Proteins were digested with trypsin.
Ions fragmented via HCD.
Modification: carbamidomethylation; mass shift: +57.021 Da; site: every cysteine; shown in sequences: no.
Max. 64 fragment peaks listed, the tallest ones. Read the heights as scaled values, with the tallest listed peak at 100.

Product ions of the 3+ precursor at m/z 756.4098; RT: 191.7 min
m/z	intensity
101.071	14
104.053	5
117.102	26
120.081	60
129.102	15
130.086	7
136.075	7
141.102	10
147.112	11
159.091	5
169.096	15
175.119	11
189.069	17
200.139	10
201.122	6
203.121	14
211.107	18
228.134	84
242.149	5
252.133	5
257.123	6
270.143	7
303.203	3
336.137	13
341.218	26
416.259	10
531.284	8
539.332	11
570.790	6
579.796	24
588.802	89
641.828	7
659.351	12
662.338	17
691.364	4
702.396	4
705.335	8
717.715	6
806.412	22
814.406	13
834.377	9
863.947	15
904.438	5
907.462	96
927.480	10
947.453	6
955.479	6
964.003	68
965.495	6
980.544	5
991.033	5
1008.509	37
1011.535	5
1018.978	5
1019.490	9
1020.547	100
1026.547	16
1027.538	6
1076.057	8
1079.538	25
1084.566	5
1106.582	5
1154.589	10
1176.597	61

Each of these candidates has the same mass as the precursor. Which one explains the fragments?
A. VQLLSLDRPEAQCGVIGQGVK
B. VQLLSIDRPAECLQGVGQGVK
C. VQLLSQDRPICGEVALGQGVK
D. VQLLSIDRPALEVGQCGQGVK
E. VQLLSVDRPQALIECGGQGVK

E fits best.

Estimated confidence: 99%
Peak labels:
y19 2+ 1020.547
y17 2+ 907.462
b2 228.134
y18 2+ 964.003
b3 341.218
b2-NH3 211.107
y1-H2O 129.102
y16 2+ 863.947
Q immonium 101.071
y15 2+ 814.406
y1 147.112
a2 200.139
y8 834.377
y7 705.335
y20-NH3 2+ 1076.057
y1-NH3 130.086
int. LS 201.122
y9 947.453
y18-NH3 2+ 955.479
y20 2+ 1084.566
int. QL 242.149
b19 2+ 1011.535
y3 303.203